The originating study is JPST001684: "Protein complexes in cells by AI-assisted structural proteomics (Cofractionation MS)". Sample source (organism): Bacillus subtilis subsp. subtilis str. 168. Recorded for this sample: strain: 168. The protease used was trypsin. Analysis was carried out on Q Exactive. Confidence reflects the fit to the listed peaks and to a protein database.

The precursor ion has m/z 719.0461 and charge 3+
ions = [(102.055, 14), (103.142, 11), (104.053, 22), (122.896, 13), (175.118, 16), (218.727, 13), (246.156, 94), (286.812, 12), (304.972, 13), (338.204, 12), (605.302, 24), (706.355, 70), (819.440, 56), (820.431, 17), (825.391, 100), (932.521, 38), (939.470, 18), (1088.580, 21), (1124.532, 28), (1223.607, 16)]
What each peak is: 175.12 y1 +R, 246.16 y2 +A, 605.30 y5 +MLD, 706.36 y6 +T, 819.44 y7 +L, 932.52 y8 +L, 825.39 b7, 1124.53 b10 +IEG, 1223.61 b11 +V, 102.06 Imm-E, 104.05 Imm-M
Call: HLNTDLMIEGVLLTMLDAR
Est. probability: 90%
Competing matches: none close
Modifications: none | Formula: C93H159N25O29S2 | Calculated mass: 2154.1177 Da | Share of listed intensity explained: 79% | Cleavages seen: 8 of 18 | Protein match: Sporulation initiation inhibitor protein Soj (soj, P37522) | Location: 171-189 | Measured neutral mass: 2154.116 Da